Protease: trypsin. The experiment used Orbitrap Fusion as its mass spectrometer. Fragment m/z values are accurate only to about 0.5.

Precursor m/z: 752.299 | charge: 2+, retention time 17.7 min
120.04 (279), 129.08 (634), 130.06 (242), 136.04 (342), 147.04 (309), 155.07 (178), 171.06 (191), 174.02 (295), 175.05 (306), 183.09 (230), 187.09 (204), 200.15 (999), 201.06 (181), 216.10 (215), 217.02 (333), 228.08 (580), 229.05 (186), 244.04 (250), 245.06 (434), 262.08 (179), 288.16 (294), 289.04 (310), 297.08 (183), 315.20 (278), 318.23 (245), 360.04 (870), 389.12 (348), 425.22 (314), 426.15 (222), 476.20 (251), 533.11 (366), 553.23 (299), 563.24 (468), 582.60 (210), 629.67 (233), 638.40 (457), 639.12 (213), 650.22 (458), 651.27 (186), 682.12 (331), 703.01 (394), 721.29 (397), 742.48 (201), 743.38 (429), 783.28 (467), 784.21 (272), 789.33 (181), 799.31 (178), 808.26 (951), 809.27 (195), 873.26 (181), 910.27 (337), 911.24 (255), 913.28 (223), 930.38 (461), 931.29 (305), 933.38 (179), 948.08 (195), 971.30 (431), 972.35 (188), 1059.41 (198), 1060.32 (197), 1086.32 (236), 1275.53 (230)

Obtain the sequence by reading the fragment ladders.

The precursor sits at m/z 752.299 with charge 2+, so the neutral mass is 1502.583 Da.

y series, C-terminal residue first, counted from water plus a proton (19.018):
y1 147.04: +128.02 = K/Q
y? 318.23: +171.19 = a gap that could be G + N
y? 389.12: +70.89 = A
y? 476.20: +87.08 = S
y? 563.24: +87.04 = S
y? 650.22: +86.98 = S
y? 721.29: +71.07 = A
y? 808.26: +86.97 = S
y? 971.30: +163.04 = Y
y? 1086.32: +115.02 = D
Beyond the last y ion, up to the whole peptide (MH+): 417.27 = a gap (residues unknown)

In the b series, reading runs from the N-terminus and begins at a proton (1.007):
b? 174.02: +173.01 = a gap (residues unknown)
b? 289.04: +115.02 = D
b? 533.11: +244.07 = a gap that could be D + E, or F + P, or L/I + M, or M(+15.99) + P
b? 783.28: +250.17 = a gap that could be H + L/I, or S + Y

Joining the ladders at b 289.04 and y 1086.32: 129.24 = E

These singly charged ions give only part of the sequence: {173.01}DEDYSASSSA{171.19}(K/Q).

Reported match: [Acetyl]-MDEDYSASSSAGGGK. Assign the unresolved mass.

[Acetyl]-M accounts for the 173.01 gap (calc. 173.051).
GGG accounts for the 171.19 gap (calc. 171.064).
Its calculated mass is 1502.583 Da, and the precursor gives 1502.583.

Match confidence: very strong
Peaks accounted for:
- 147.04: y(1)+
- 318.23: y(4)+
- 389.12: y(5)+
- 476.20: y(6)+
- 563.24: y(7)+
- 650.22: y(8)+
- 721.29: y(9)+
- 808.26: y(10)+
- 971.30: y(11)+
- 1086.32: y(12)+
- 174.02: b(1)+
- 289.04: b(2)+
- 533.11: b(4)+
- 783.28: b(6)+
- 129.08: y(1)-H2O+
- 187.09: y(2)-NH3+
- 244.04: y(3)-NH3+
- 913.28: a(8)+
- 743.38: prec-H2O++
- 136.04: Y immonium
- 651.27: y(8)+ isotope
- 784.21: b(6)+ isotope
- 809.27: y(10)+ isotope
- 972.35: y(11)+ isotope